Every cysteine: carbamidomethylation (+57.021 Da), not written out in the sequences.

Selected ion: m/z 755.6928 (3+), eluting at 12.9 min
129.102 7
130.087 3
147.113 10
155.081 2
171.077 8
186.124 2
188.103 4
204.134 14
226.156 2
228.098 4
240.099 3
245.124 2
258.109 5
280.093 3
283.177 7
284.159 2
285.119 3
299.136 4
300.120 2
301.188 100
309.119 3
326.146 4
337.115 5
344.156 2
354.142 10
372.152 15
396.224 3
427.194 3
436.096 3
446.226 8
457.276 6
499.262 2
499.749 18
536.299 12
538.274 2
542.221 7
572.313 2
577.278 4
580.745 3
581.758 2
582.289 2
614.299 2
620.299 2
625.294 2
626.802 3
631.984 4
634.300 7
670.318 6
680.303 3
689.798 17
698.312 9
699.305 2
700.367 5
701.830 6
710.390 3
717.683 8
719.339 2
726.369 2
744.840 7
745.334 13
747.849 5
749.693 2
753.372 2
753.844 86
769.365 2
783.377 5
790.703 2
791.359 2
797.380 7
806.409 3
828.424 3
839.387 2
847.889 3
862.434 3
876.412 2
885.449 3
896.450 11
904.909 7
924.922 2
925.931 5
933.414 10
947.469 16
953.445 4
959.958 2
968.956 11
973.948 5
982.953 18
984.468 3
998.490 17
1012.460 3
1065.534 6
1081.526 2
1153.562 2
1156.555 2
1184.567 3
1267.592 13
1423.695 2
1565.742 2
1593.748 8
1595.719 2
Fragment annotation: 301.188 y3 | 499.749 y12++ | 982.953 b23++ | 998.490 y12 | 947.469 y21++ | 372.152 b5 | 204.134 y2 | 1267.592 b14 | 354.142 b5-H2O | 933.414 b22++ | 147.113 y1 | 717.683 y24+++ | 171.077 internal-GP(ox) | 129.102 y1-H2O | 283.177 y3-H2O | 542.221 b7 | 904.909 b21++ | 634.300 b14++ | 457.276 y5 | 258.109 internal-P(ox)GS | 973.948 b23-H2O++ | 700.367 y8 | 747.849 b17++ | 953.445 b11 | 228.098 b3 | 299.136 internal-P(ox)GGA | 240.099 internal-P(ox)GS-H2O | 396.224 internal-P(ox)GPK | 130.087 y1-NH3 | 285.119 b4 | 885.449 y11 | 828.424 y10 | 427.194 internal-P(ox)GGAGA | 1184.567 y14 | 862.434 y19++ | 186.124 y2-H2O | 155.081 internal-GP | 1423.695 y16-H2O | 344.156 a5 | 749.693 p-H2O+++ | 572.313 y6 | 1081.526 b12 | 300.120 internal-GEP(ox) | 625.294 b14-H2O++ | 226.156 internal-PK | 719.339 b16++ | 582.289 internal-P(ox)GPKGE | 284.159 y3-NH3 | 1565.742 b18
What it could be:
1. GGP(ox)GSP(ox)GPKGEKGEP(ox)GGAGADGVPGK: more likely than not
Neutral mass: 2264.057 Da

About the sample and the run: Source organism: Mus musculus. Recorded for this sample: material: extracellular matrix deposited by neonatal dermal fibroblasts; genotype: wild type; extract: decellularized matrix, urea solubilized, deglycosylated, Lys-C/trypsin digest. Digested with trypsin. Note that the instrument was LTQ Orbitrap Velos.